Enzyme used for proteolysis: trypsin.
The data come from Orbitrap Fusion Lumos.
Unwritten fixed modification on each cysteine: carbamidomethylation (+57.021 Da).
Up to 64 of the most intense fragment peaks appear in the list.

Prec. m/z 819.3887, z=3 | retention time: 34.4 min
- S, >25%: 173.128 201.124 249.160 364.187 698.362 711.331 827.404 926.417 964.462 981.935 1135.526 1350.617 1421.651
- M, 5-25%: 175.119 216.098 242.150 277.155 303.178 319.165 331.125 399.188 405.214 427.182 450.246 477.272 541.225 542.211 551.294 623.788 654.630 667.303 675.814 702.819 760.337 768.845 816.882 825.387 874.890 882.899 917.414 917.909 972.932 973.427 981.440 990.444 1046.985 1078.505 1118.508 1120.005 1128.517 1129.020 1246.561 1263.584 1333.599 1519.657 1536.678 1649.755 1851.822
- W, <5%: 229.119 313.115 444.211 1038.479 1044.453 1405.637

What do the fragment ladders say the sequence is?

The precursor m/z of 819.3887 at charge 3+ translates to a neutral mass of 2455.144 Da.

y ladder, starting at 19.018 for water plus a proton, read from the C-terminus:
y1 175.119: +156.101 = R
y2 303.178: +128.059 = Q
y3 450.246: +147.068 = F
y4 551.294: +101.048 = T
y5 698.362: +147.068 = F
y6 827.404: +129.042 = E
y7 964.462: +137.058 = H
y8 1078.505: +114.043 = N
y9 1135.526: +57.021 = G
y10 1263.584: +128.058 = Q
y11 1350.617: +87.033 = S
y12 1421.651: +71.034 = A
y13 1536.678: +115.027 = D
y14 1649.755: +113.077 = L/I
y16 1851.822: +202.067 = a gap that could be A + M, or D + S
Whole peptide (MH+) minus the last y ion: 604.33 = a stretch of undetermined residues

b series, reading in from the N-terminus, initial value a proton (1.007):
b2 201.124: +200.117 = a gap that could be L/I + S, or T + V
b3 364.187: +163.063 = Y
b4 477.272: +113.085 = L/I

Across the two ladders, b 477.272 to the complement of y 1851.822: 128.06 = Q

Result: <gap 200.117>YLQ<gap 202.067>LDASQGNHEFTFQR, incomplete where a mass is shown. L = Leu or Ile.

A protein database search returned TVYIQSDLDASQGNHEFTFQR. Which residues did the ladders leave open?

200.117: TV, 200.116 by calculation
202.067: SD, 202.059 by calculation
Total: 2455.140 Da calculated, 2455.144 Da from the precursor.

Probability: 99%
Peak assignments:
  173.128 a2
  175.119 y1
  201.124 b2
  216.098 int. QS
  229.119 int. DL
  242.150 int. IQ
  249.160 int. YI-CO
  277.155 int. YI
  303.178 y2
  313.115 int. QSD-H2O
  331.125 int. QSD
  364.187 b3
  405.214 int. YIQ
  444.211 int. IQSD
  450.246 y3
  477.272 b4
  551.294 y4
  623.788 y10-NH3++
  667.303 y11-NH3++
  675.814 y11++
  698.362 y5
  702.819 y12-NH3++
  711.331 y12++
  760.337 y13-NH3++
  768.845 y13++
  825.387 y14++
  827.404 y6
  882.899 y15++
  917.414 y16-H2O++
  917.909 y16-NH3++
  926.417 y16++
  964.462 y7
  981.440 y17-H2O++
  981.935 y17-NH3++
  990.444 y17++
  1038.479 y18-NH3++
  1046.985 y18++
  1078.505 y8
  1118.508 y9-NH3
  1120.005 y19-NH3++
  1128.517 y19++
  1129.020 y19++ isotope
  1135.526 y9
  1246.561 y10-NH3
  1263.584 y10
  1333.599 y11-NH3
  1350.617 y11
  1421.651 y12
  1519.657 y13-NH3
  1536.678 y13
  1649.755 y14
  1851.822 y16